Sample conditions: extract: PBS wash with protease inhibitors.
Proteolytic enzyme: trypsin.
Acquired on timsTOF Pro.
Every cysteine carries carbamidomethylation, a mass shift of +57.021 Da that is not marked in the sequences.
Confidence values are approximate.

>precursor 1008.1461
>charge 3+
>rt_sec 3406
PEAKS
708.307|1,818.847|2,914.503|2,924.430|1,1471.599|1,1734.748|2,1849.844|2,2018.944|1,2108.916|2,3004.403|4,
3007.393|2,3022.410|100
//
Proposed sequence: [+27.9949]-HNHGFMWNEHLGFVLTCPSNLGTGLR
Confidence: 30%
Neutral mass: 3021.416 Da
Fragment ions: y_9 914.503 | b_15^2 924.430 | b_12-NH3 1471.599 | b_14 1734.748 | b_17 2108.916 | prec 3022.410